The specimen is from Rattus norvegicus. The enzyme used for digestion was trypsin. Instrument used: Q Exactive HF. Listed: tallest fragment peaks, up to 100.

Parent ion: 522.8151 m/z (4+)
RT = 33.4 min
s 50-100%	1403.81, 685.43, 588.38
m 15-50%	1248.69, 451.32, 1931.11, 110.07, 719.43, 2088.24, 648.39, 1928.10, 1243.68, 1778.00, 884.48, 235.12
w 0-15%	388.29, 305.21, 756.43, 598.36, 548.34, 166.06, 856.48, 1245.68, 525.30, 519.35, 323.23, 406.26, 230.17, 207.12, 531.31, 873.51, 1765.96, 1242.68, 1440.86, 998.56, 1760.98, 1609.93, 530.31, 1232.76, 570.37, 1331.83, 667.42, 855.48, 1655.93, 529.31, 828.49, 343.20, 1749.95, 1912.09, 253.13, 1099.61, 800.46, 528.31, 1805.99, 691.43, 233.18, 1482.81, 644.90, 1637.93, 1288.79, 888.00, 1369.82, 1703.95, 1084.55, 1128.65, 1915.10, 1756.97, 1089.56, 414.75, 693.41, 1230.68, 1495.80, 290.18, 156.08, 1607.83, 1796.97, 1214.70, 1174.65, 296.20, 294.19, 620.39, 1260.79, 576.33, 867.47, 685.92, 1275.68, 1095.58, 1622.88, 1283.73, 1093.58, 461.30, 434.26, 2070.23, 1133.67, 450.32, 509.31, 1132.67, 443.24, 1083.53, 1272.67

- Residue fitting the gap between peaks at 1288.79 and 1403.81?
  Between the peaks lies a gap of 115.02, matching aspartate (D), for which the residue mass is 115.03.

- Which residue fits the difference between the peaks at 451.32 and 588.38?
  The step is 137.06; histidine (H) has residue mass 137.06 and matches it.

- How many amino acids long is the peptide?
  10 residues.

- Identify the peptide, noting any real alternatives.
  (+304.21)-TLEAHK(+304.21)DPHK(+304.21), 99%

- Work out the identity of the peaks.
  y1 (451.32) | y2 (588.38) | y3 (685.43) | y4 (800.46) | y5 (1232.76) | y6 (1369.82) | y7 (1440.86) | b1 (406.26) | b2 (519.35) | b3 (648.39) | b4 (719.43) | b5 (856.48) | b6 (1288.79) | b6(2+) (644.90) | b7 (1403.81) | b9 (1637.93) | y2-H2O (570.37) | y3-H2O (667.42) | b7-H2O(2+) (693.41) | a3 (620.39) | a4 (691.43) | a5 (828.49) | a6 (1260.79) | a9 (1609.93) | precursor (2088.24) | int PH-CO (207.12) | int PH (235.12) | int K(+304.21)D (548.34) | int AHK(+304.21)D (756.43) | imm(H) (110.07) | whole tag (305.21)

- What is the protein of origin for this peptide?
  CLIP-associating protein 2 (Clasp2, Q99JD4), residues 1140 to 1149; the same sequence is also encoded elsewhere (other genes: 1).

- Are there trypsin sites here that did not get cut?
  1 left uncut: after K6.